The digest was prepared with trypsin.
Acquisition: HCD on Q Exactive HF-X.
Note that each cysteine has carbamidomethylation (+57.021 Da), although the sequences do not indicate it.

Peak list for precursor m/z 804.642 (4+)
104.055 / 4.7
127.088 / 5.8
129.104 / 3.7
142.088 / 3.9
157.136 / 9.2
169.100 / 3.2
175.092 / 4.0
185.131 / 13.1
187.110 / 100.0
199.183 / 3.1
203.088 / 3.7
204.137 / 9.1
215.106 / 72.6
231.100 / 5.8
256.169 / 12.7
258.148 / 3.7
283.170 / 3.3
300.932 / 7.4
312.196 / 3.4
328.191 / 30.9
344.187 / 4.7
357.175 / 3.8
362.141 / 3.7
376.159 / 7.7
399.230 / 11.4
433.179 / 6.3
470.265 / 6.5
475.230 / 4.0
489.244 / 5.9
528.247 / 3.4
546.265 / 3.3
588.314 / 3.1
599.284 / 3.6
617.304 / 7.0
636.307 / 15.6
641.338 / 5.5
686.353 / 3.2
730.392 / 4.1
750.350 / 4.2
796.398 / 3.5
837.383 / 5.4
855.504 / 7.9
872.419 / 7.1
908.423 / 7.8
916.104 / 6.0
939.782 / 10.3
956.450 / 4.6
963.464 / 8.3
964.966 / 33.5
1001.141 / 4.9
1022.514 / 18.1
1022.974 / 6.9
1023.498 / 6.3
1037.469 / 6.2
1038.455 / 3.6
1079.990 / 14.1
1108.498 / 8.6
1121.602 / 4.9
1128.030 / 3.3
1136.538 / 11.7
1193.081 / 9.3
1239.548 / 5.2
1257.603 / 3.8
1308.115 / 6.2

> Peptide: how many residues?
The peptide has 30 residues.

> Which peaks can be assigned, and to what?
- 204.137: y2+
- 636.307: y6+
- 750.350: y7+
- 837.383: y8+
- 908.423: y9+
- 1037.469: y10+
- 1108.498: y11+
- 1239.548: y12+
- 964.966: y18++
- 1079.990: y20++
- 1136.538: y21++
- 1193.081: y22++
- 1257.603: y23++
- 1308.115: y24++
- 872.419: y24+++
- 916.104: y25+++
- 939.782: y26+++
- 963.464: y27+++
- 1001.141: y28+++
- 215.106: b2+
- 328.191: b3+
- 399.230: b4+
- 470.265: b5+
- 129.104: y1-H2O+
- 956.450: y18-NH3++
- 1128.030: y21-NH3++
- 187.110: a2+
- 157.136: internal LA-CO
- 175.092: internal AM-CO
- 185.131: internal LA
- 203.088: internal AM
- 231.100: internal TE
- 256.169: internal LAA
- 344.187: internal TEL
- 362.141: internal MTE
- 433.179: internal AMTE
- 475.230: internal MTEL
- 104.055: imm(M)

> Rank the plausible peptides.
DVLAAMTELLDDPKAHQQMAEASNPYGDGK
Reliability: 99%

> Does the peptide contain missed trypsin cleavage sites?
Yes; the enzyme missed 1, after K14.

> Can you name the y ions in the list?
y2, y6, y7, y8, y9, y10, y11, y12, y18, y20, y21, y22, y23, y24, y25, y26, y27 and y28.